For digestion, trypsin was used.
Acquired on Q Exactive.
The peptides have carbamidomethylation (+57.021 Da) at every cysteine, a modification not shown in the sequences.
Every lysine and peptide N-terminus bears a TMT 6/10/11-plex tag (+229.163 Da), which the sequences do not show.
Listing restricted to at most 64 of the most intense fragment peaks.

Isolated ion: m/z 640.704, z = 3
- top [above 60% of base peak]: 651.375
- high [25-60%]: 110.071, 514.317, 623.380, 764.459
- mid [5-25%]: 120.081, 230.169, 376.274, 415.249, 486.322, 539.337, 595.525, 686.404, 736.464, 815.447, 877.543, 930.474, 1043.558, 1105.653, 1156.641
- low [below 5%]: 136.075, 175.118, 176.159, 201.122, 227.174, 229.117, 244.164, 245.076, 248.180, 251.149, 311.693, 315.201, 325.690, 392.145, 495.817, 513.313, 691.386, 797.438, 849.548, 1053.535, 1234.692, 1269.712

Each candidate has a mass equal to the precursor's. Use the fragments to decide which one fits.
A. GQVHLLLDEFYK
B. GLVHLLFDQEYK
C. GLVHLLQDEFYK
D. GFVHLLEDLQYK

Answer: A (GQVHLLLDEFYK). Matched b and y ions: 16 for A, 3 for B, 9 for C and 3 for D.

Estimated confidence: 99%
Explained peaks:
110.07  imm H
120.08  imm F
136.08  imm Y
201.12  int LD-28
227.17  int LL
229.12  int LD
230.17  whole tag
245.08  int DE
251.15  int HL
376.27  y1
392.15  int DEF
415.25  b2
486.32  a3
495.82  b7^2
514.32  b3
539.34  y2
623.38  a4
651.38  b4
686.40  y3
691.39  b10^2
736.46  a5
764.46  b5
797.44  y4-18
815.45  y4
849.55  a6
877.54  b6
930.47  y5
1043.56  y6
1105.65  b8
1156.64  y7
1234.69  b9